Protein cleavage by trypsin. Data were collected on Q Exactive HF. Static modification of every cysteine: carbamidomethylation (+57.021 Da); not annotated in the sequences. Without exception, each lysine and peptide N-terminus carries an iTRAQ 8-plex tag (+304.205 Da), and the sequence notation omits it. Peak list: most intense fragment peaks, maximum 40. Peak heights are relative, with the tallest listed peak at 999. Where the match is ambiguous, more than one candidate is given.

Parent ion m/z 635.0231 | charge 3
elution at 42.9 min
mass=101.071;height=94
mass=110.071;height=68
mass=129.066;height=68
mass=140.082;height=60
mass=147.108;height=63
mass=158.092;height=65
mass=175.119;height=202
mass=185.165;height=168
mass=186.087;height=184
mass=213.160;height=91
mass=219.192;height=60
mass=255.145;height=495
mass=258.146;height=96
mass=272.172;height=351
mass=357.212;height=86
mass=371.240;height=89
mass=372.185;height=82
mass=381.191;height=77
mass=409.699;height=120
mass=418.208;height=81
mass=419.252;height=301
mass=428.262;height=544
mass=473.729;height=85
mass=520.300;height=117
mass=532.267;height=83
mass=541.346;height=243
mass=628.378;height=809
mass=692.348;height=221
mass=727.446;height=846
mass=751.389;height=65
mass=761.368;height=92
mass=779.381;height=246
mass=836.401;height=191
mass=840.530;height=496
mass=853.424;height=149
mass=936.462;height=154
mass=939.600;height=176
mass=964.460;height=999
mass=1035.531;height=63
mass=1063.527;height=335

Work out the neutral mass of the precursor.
Computed: 1902.047 Da. Method: (m/z − 1.00728) × 3.

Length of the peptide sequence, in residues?
Its length is 16 residues.

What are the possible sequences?
NTDGSGQVIVSLGVPR (prob. 99%)

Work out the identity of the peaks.
175.119 (y1) | 272.172 (y2) | 371.240 (y3) | 428.262 (y4) | 541.346 (y5) | 628.378 (y6) | 727.446 (y7) | 840.530 (y8) | 939.600 (y9) | 419.252 (b1) | 520.300 (b2) | 692.348 (b4) | 779.381 (b5) | 836.401 (b6) | 964.460 (b7) | 1063.527 (b8) | 158.092 (y1-NH3) | 255.145 (y2-NH3) | 761.368 (b5-H2O) | 751.389 (a5) | 936.462 (a7) | 1035.531 (a8) | 185.165 (int(VI-CO)) | 186.087 (int(GQ)) | 213.160 (int(VI)) | 258.146 (int(SLG)) | 357.212 (int(VSLG)) | 372.185 (int(SGQV)) | 101.071 (immonium Q)

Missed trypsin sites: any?
None.